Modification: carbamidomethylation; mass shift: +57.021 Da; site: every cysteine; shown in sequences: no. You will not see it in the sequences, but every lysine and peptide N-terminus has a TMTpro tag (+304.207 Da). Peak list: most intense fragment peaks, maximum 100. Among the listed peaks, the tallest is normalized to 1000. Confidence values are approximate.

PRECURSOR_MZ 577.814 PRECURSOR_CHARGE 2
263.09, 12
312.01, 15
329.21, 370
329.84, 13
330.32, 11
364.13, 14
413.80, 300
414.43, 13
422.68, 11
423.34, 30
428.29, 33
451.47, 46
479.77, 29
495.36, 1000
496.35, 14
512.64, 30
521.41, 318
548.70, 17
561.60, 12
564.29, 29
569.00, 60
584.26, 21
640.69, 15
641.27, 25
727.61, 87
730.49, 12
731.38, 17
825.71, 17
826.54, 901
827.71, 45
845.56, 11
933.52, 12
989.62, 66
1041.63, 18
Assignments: y2 = 329.21, b5(2+) = 413.80, y3 = 428.29, prec-H2O(2+) = 569.00, b4 = 727.61, b5 = 826.54, b5+i = 827.71, b6 = 989.62
Ranked matches: {"GFAFVYF": "95%"}
PTMs: only the fixed ones; Molecular formula: C54[13C]7H80N8[15N]2O12; Calculated monoisotopic mass: 1153.6133 Da; Intensity explained: 51%; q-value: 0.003; Peptide ends: one end was not made by the enzyme; Residues whose order the peaks leave open: G1-F4

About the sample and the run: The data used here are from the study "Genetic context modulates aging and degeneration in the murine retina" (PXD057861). Biological source: Mus musculus. Experimental condition: material: retina; mixed conditions: nine mouse strains at 4, 12 and 18 months, both sexes, plus pooled carrier channel. The proteins underwent trypsin digestion. Precursors were fragmented using CID; instrument: Orbitrap Eclipse. Fragments were measured at unit resolution, so match them within 0.5 m/z.